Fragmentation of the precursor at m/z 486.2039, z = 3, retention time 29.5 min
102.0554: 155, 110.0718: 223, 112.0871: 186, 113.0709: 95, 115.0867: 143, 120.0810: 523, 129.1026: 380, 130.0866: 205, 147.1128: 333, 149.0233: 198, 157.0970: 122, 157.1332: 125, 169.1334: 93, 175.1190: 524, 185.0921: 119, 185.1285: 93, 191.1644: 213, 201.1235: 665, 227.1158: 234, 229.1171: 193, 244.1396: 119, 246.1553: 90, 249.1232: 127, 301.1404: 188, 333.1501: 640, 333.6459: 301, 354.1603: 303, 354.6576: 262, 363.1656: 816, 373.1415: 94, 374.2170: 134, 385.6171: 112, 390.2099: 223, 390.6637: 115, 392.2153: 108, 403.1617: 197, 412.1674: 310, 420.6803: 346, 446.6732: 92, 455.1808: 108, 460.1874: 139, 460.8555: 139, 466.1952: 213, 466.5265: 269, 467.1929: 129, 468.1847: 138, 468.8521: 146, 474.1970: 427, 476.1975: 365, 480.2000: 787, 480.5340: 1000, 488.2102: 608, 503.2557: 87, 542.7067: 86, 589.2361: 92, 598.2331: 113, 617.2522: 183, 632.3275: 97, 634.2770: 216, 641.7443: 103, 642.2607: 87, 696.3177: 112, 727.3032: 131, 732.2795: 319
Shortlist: {"SREDEDALEQAR plus a calcium ion in place of two protons (+37.947 Da), site not determined": "high"}
From protein: Bromodomain-containing protein 4 (BRD4, O60885)
Neutral mass: 1455.590 Da
Fragment assignments: 175.1190: y1; 246.1553: y2; 374.2170: y3; 503.2557: y4; 420.6803: y7(2+); 542.7067: y9(2+); 244.1396: b2; 488.2102: b4; 617.2522: b5; 385.6171: b6(2+); 641.7443: b11(2+); 412.1674: y7-NH3(2+); 476.1975: y8-H2O(2+); 598.2331: y10-H2O(2+); 227.1158: b2-NH3; 480.2000: precursor-H2O(3+); 480.5340: precursor-NH3(3+); 102.0554: imm(E); 112.0871: imm(R-NH3)

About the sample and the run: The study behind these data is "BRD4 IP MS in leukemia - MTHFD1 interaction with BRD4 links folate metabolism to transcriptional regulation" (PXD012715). Derived from Homo sapiens. Sample conditions: material: nuclear extract of leukemia cells; extract: BRD4 immunopurification, on-bead digest. Peptides were generated by digestion with trypsin. The mass spectrometer used was Q Exactive, with HCD as the fragmentation method.